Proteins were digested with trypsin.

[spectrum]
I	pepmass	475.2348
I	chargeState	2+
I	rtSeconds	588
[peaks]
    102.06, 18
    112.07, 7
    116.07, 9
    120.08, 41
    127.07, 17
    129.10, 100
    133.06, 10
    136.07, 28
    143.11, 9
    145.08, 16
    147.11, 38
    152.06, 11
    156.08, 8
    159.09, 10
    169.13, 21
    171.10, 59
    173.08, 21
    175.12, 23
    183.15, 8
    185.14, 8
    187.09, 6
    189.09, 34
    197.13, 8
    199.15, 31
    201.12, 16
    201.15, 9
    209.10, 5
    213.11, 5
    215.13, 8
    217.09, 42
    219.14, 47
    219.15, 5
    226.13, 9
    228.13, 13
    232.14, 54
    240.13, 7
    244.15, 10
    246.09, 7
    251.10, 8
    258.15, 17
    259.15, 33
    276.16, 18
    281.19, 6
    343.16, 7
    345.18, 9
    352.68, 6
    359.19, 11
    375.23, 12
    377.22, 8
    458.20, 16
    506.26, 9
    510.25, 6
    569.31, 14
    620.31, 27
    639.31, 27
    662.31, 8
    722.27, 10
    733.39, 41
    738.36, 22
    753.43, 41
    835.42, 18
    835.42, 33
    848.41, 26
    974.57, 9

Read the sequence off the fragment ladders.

For the precursor at m/z 475.2348 in charge state 2+, the neutral mass is 948.455 Da.

From the C-terminus, the y series, with water plus one proton (19.018) as its origin:
y1 147.11: +128.09 = K
y2 276.16: +129.05 = E
y3 375.23: +99.07 = V
y4 506.26: +131.03 = M
y5 620.31: +114.05 = N
y6 733.39: +113.08 = L/I
y7 848.41: +115.02 = D
Beyond the last y ion, up to the whole peptide (MH+): 101.05 = T

With a calculated mass of 948.459 Da, TDLNMVEK is the matched peptide. These steps cannot tell L from I.

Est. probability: 0.99
Ions assigned: 147.11 [y1 +K]; 276.16 [y2 +E]; 375.23 [y3 +V]; 506.26 [y4 +M]; 620.31 [y5 +N]; 733.39 [y6 +L]; 848.41 [y7 +D]; 217.09 [b2 +TD]; 258.15 [y2-H2O]; 189.09 [a2]; 343.16 [internal DLN]; 102.06 [immonium E]